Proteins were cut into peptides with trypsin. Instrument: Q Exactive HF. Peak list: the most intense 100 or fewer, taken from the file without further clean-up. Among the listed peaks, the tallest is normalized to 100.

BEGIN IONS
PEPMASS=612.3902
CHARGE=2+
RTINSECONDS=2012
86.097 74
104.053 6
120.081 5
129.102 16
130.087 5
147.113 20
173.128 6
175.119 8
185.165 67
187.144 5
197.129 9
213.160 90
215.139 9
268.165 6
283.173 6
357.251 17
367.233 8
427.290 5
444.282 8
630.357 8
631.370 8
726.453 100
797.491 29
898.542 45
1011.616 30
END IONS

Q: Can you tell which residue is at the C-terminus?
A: K, that is, lysine.

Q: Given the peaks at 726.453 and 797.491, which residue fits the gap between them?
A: The residue matching the gap of 71.038 is alanine (A), residue mass 71.037.

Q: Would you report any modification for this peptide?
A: No, none.

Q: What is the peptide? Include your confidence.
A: VLLTAPGKSPLK - 0.99

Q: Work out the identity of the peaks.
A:
| m/z | ion |
|---|---|
| 86.097 | imm L/I |
| 129.102 | y_1-H2O |
| 130.087 | y_1-NH3 |
| 147.113 | y_1 |
| 185.165 | a_2 |
| 187.144 | LT-CO internal |
| 197.129 | LT-H2O internal |
| 213.160 | b_2 |
| 215.139 | LT internal |
| 357.251 | y_3 |
| 427.290 | b_4 |
| 444.282 | y_4 |
| 726.453 | y_7 |
| 797.491 | y_8 |
| 898.542 | y_9 |
| 1011.616 | y_10 |